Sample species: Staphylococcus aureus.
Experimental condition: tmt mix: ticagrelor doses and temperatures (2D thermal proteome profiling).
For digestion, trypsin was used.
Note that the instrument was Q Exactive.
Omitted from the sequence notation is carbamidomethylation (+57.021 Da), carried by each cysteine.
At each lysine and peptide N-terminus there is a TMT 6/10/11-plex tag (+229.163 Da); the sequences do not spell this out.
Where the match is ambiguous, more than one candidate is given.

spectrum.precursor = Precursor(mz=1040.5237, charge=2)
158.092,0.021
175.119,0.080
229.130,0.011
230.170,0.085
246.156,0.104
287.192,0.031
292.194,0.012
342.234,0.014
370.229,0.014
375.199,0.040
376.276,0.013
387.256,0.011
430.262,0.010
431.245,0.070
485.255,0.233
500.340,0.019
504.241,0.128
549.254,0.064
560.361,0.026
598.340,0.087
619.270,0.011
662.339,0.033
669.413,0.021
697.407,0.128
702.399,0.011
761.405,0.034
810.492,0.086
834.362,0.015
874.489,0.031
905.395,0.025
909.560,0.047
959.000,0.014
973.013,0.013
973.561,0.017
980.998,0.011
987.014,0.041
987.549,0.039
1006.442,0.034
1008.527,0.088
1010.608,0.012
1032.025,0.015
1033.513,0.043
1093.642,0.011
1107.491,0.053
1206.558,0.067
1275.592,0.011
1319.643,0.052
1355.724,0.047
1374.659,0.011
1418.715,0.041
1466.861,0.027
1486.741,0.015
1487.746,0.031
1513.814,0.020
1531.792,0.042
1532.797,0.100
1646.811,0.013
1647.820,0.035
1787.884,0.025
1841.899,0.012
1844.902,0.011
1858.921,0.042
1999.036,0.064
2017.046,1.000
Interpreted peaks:
485.26 → b3-CH4SO
504.24 → y4
697.41 → b5-CH4SO
246.16 → y2
1008.53 → p-CH4SO++
598.34 → b4-CH4SO
810.49 → b6-CH4SO
230.17 → whole tag
175.12 → y1
1206.56 → y11
549.25 → b3
1107.49 → y10
1319.64 → y12
909.56 → b7-CH4SO
1531.79 → y14
1418.72 → y13
375.20 → y3
761.41 → b5
1006.44 → y9
662.34 → b4
287.19 → b1
874.49 → b6
905.40 → y8
158.09 → y1-NH3
973.56 → b7
834.36 → y7
370.23 → b2-CH4SO
1646.81 → y15
1010.61 → b8-CH4SO
229.13 → y2-NH3
619.27 → y5
Call: GM[Oxidation]DIVIVTTANTDEEAR [confident]
Modified residues: oxidation on M2 | Matched intensity: 48% | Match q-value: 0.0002 | Species: Staphylococcus aureus